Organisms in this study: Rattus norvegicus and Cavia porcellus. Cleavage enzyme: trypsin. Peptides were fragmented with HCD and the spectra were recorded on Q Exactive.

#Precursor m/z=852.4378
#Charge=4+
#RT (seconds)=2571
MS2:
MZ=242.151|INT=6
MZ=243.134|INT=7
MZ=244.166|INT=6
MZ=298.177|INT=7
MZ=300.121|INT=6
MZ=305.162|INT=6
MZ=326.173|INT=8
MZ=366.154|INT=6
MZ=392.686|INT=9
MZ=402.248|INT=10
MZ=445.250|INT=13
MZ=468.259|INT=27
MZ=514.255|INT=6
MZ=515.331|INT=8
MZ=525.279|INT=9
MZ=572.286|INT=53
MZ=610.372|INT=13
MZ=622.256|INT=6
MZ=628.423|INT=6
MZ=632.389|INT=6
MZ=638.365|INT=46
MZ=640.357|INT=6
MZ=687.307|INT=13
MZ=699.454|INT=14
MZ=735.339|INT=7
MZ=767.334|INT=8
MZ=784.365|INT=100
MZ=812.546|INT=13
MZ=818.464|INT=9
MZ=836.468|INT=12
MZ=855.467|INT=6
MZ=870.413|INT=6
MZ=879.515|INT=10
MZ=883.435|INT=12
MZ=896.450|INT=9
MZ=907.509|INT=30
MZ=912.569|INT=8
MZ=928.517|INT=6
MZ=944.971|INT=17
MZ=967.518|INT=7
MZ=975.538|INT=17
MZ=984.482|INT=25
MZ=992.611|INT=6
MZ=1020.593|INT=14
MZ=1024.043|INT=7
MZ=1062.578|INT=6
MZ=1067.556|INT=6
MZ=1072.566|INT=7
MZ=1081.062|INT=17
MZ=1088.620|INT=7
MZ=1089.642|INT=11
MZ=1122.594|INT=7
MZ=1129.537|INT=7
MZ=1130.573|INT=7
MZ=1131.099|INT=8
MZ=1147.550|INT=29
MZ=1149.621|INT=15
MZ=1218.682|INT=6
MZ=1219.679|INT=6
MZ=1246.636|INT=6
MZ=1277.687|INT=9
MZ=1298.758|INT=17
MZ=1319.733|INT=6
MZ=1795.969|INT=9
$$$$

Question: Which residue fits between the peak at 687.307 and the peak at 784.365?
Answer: The residue mass of proline (P) is 97.053, which matches the gap of 97.058.

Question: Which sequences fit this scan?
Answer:
1. RVPDGLPTALEQLYLEHNNVYTVPDSYFR, 0.99

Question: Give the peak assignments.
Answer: 784.365 [y6+], 572.286 [y4+], 638.365 [b6+], 907.509 [b9+], 1147.550 [y9+], 468.259 [b4+], 984.482 [y8+], 1081.062 [b19++], 1149.621 [b11+], 1020.593 [b10+], 610.372 [a6+], 687.307 [y5+], 445.250 [b9-H2O++], 883.435 [y7+], 836.468 [b8+], 525.279 [b5+], 1795.969 [b16+], 1277.687 [b12+], 392.686 [y6++], 818.464 [b8-H2O+], 767.334 [y6-NH3+], 243.134 [int. LE], 298.177 [int. TVP], 1024.043 [b18++], 1129.537 [y18++], 300.121 [int. PDS], 242.151 [int. QL], 305.162 [y2-NH3+], 366.154 [int. HNN]

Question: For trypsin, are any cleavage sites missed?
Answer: 1 skipped, after R1.